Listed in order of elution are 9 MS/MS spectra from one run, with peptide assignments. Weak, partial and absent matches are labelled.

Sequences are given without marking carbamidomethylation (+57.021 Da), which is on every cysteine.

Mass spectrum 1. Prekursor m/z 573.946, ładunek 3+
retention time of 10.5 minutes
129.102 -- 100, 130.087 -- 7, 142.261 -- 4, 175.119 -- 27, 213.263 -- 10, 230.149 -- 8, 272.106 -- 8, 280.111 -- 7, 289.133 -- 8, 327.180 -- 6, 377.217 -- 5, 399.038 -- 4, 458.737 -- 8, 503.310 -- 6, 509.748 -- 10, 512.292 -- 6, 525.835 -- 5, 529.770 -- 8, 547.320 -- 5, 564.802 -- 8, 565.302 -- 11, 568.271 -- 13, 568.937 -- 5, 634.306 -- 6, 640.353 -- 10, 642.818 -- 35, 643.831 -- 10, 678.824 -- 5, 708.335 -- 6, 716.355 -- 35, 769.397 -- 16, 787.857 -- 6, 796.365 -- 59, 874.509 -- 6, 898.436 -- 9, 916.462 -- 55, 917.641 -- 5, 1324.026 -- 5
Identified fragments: y13++ = 796.365; y12++ = 716.355; y11++ = 642.818; y1 = 175.119; parent-NH3+++ = 568.271; y9++ = 529.770; b2-NH3 = 272.106; b2 = 289.133; y13-NH3++ = 787.857; y11-NH3++ = 634.306; y4 = 503.310
Likeliest peptide: KCFPESHTTEATRR (confidence 0.90)

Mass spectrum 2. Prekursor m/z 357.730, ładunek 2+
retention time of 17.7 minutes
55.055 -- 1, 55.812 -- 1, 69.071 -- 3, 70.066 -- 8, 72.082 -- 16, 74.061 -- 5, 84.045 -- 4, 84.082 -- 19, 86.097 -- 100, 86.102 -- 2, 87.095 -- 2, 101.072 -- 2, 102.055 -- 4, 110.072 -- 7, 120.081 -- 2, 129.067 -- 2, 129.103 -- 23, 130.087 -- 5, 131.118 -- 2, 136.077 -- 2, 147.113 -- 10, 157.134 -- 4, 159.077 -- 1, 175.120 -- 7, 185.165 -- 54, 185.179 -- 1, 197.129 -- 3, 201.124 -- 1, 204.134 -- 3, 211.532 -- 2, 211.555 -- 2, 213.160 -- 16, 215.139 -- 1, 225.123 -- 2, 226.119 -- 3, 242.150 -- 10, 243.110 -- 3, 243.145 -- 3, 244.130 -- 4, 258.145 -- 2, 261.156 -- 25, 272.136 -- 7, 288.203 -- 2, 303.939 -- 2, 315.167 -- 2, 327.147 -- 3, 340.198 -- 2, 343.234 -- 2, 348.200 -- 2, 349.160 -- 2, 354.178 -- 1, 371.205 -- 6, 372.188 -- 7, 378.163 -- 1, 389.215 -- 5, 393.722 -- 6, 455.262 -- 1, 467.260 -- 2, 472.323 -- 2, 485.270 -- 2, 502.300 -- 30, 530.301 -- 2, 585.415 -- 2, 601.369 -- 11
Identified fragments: L/I immonium = 86.097; a2 = 185.165; y5 = 502.300; y1-H2O = 129.103; K-NH3 immonium = 84.082; V immonium = 72.082; b2 = 213.160; y6 = 601.369; y1 = 147.113; int(QL) = 242.150; y1-NH3 = 130.087; Q-NH3 immonium = 84.045; y2 = 204.134; Q immonium = 101.072; y5-NH3 = 485.270
Likeliest peptide: LVGQLGK (confidence 0.45)

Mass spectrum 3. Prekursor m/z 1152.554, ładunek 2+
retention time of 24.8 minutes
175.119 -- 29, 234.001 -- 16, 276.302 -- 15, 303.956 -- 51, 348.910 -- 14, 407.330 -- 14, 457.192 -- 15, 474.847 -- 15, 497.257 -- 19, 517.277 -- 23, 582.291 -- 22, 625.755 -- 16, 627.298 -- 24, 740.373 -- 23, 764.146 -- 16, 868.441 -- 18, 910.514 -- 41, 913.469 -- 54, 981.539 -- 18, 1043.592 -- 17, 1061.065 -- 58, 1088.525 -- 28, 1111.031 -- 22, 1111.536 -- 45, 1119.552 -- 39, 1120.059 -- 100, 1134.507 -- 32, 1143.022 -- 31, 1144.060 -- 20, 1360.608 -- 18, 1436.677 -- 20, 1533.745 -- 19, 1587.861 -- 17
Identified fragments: -
Likeliest peptide: no reliable match

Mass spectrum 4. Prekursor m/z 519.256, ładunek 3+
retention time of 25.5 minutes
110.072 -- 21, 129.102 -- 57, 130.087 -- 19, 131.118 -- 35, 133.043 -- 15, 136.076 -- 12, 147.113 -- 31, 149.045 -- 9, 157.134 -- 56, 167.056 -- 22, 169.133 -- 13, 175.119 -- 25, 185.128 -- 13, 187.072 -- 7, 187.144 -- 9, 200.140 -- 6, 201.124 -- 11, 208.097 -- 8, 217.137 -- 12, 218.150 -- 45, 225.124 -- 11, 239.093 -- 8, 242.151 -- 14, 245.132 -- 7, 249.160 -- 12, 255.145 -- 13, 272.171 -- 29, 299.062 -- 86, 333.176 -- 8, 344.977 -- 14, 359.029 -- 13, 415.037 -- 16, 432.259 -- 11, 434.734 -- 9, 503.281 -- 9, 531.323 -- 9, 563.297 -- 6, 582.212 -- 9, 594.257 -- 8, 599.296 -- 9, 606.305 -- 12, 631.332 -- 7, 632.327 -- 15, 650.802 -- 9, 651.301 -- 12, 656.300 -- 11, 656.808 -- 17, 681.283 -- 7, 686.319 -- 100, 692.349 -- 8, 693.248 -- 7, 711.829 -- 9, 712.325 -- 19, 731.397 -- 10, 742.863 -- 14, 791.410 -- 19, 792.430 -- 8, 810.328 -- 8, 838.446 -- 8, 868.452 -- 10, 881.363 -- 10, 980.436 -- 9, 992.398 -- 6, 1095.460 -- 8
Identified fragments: -
Likeliest peptide: none found

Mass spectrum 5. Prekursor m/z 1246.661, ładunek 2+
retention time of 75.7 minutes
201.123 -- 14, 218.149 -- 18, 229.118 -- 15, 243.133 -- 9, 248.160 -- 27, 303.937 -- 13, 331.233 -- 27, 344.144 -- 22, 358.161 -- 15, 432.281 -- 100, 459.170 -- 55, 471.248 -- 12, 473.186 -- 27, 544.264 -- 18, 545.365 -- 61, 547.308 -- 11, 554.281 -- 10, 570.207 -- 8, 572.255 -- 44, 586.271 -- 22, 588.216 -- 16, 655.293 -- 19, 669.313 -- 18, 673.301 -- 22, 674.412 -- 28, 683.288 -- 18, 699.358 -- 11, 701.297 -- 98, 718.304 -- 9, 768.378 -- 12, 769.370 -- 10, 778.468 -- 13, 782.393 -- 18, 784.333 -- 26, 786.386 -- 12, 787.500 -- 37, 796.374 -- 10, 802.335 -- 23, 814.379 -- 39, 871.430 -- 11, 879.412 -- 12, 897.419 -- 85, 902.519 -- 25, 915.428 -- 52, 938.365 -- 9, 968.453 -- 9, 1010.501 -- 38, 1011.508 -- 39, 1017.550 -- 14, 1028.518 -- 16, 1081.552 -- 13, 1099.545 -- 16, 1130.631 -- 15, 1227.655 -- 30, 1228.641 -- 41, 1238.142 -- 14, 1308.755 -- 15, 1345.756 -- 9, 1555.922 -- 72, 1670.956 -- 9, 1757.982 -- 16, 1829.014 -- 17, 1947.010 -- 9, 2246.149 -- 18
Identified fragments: -
Likeliest peptide: not identified
Some peaks fit a peptide that may have been co-isolated: EATESFASDPILYRPVAVALDTK/2 at m/z 1247.15, with y2 = 248.160; y5 = 547.308; y14 = 1555.922; y15 = 1670.956; y16 = 1757.982; y17 = 1829.014

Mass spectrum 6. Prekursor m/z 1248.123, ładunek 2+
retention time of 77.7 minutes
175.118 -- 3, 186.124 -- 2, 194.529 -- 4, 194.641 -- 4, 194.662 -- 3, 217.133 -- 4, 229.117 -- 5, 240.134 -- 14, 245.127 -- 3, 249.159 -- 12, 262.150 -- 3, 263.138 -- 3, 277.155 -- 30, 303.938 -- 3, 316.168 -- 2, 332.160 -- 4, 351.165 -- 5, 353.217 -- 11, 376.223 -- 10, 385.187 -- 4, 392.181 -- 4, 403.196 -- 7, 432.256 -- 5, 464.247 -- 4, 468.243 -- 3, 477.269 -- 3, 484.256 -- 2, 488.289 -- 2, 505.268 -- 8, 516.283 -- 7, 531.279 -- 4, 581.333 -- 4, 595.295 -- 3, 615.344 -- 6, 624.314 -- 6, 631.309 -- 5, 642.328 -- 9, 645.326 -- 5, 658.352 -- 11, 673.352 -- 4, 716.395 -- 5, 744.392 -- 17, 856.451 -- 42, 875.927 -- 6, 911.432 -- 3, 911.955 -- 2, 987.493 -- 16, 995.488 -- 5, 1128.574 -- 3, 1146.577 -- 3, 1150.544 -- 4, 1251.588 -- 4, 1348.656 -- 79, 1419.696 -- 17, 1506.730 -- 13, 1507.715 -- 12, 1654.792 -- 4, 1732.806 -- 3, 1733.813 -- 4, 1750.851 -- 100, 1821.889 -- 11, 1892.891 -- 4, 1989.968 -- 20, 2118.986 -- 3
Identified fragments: -
Likeliest peptide: none found

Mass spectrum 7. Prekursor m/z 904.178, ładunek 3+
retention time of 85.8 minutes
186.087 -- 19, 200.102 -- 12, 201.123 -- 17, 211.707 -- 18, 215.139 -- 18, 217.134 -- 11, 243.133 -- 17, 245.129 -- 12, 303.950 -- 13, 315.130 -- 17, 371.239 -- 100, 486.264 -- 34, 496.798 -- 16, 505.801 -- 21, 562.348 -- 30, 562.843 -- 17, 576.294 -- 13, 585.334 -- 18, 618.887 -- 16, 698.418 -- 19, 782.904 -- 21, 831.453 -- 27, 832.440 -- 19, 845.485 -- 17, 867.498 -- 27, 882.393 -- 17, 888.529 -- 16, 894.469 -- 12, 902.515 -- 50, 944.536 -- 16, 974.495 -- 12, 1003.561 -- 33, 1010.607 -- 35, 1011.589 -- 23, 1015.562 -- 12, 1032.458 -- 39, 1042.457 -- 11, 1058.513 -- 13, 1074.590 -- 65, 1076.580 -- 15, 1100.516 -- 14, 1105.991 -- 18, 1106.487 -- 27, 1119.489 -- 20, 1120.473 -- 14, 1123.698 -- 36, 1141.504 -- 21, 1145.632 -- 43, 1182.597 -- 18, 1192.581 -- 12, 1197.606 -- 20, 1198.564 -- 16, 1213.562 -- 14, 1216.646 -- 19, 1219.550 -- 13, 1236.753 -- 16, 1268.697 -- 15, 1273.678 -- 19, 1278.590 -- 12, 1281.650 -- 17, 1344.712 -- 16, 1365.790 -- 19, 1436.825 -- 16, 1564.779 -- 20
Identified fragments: -
Likeliest peptide: none found

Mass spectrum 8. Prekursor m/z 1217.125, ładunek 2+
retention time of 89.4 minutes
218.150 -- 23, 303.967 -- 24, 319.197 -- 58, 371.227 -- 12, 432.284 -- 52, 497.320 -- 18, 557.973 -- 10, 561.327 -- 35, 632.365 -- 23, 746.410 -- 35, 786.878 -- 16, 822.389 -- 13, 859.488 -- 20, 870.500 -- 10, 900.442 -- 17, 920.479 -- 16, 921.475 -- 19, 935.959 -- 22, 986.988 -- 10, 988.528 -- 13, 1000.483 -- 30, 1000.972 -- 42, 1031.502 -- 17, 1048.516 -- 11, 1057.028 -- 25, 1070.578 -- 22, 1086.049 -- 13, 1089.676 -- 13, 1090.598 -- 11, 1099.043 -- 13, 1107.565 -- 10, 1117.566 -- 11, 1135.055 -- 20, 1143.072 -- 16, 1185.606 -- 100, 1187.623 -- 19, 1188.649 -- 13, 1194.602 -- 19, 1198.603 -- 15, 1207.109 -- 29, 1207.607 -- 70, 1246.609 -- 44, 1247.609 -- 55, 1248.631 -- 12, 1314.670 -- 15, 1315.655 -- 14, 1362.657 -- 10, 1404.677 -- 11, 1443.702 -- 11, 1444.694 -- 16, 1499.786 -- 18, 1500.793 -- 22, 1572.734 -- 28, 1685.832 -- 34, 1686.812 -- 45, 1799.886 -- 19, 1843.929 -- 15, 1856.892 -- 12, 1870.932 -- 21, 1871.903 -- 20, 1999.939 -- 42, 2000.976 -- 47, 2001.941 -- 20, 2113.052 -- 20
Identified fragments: -
Likeliest peptide: none found
Some peaks fit a peptide that may have been co-isolated: IKELTERAEDEEEINAELTAK/2 at m/z 1216.12, with y2 = 218.150; y3 = 319.197; b3 = 371.227; y4 = 432.284; y5 = 561.327; y6 = 632.365; y8 = 859.488; b7 = 870.500; y9 = 988.528; b9 = 1070.578; y10 = 1117.566; b10 = 1185.606; y11 = 1246.609; b12 = 1443.702; b13 = 1572.734; b14 = 1685.832; b17 = 1999.939

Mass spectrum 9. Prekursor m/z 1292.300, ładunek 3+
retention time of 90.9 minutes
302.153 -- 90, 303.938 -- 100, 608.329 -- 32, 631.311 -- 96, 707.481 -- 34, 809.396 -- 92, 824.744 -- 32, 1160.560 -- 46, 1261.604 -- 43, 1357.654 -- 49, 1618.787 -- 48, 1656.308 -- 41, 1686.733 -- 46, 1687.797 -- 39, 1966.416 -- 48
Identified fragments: -
Likeliest peptide: no confident match

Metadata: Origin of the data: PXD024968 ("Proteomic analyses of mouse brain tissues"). Origin (species): Mus musculus. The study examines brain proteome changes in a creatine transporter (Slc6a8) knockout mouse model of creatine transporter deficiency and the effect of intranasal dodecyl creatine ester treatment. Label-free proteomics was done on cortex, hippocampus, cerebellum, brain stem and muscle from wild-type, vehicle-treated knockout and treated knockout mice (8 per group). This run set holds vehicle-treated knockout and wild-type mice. Tissue proteins run briefly into an SDS-PAGE gel, single band excised, trypsin digested; label-free shotgun LC-MS/MS on a Q Exactive HF; Mascot search against mouse SwissProt. Proteins were subjected to digestion with trypsin. Instrument: Q Exactive HF; fragmentation: HCD.